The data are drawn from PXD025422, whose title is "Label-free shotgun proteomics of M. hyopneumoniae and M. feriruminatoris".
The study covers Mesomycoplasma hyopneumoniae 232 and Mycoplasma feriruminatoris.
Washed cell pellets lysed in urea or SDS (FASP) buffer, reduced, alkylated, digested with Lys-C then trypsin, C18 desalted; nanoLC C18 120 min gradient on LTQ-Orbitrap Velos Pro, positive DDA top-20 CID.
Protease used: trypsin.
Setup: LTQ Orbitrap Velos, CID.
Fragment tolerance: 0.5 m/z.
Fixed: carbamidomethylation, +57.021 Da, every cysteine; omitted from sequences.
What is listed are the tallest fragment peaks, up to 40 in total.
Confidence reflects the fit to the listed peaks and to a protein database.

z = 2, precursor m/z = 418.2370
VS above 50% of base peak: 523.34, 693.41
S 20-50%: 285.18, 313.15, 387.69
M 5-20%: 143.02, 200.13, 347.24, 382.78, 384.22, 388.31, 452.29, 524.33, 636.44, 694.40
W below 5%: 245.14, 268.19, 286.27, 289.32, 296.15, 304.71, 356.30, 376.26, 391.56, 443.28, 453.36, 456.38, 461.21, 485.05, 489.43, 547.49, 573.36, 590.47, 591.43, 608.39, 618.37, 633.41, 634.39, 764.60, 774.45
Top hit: AAGIAYAAK
Reliability: confident
Modified residues: none; Monoisotopic mass: 834.4600 Da; Share of listed intensity explained: 80%; Bonds covered: 7 of 8; Taxon: Mesomycoplasma hyopneumoniae; Neutral mass: 834.459 Da; Cleavage: one end was not made by the enzyme; Order not shown by the fragments: A8-K9
Matched peaks: 693.41 y7 | 523.34 y5 | 285.18 a4 | 313.15 b4 | 694.40 y7 iso1 | 452.29 y4 | 143.02 b2 | 524.33 y5 iso1 | 384.22 b5 | 636.44 y6 | 347.24 y7²⁺ | 382.78 y8²⁺ | 289.32 y3 | 356.30 a5 | 764.60 y8 | 453.36 y4 iso1 | 618.37 b7